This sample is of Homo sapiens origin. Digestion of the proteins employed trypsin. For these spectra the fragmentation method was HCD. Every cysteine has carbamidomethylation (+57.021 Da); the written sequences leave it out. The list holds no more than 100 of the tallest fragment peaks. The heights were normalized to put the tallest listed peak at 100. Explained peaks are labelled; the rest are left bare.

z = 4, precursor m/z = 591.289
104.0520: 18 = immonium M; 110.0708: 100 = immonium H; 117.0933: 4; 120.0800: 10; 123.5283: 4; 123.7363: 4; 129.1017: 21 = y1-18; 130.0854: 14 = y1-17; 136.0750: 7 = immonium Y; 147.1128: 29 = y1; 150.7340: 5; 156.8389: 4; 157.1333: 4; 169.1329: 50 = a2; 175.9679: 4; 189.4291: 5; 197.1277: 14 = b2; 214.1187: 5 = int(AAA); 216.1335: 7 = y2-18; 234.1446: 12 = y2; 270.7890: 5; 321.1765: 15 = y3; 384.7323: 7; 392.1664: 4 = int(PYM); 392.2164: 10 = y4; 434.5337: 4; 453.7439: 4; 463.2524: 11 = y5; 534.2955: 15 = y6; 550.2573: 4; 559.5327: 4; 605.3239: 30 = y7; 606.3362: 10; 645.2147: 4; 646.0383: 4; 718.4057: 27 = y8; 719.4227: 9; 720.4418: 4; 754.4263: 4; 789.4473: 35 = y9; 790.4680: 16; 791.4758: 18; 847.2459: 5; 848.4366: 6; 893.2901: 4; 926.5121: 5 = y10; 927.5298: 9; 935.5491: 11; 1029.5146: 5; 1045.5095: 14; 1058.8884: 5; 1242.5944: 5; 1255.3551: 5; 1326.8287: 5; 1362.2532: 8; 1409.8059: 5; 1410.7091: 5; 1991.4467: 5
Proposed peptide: PVM[Oxidation]ERWETPYMHALAAAASSK, weak; PVMERWETPYM[Oxidation]HALAAAASSK, weak
The site of the modification is ambiguous.
Protein: Guanidinoacetate N-methyltransferase (GAMT, Q14353); Residues: 40-60; Protein's organism: Homo sapiens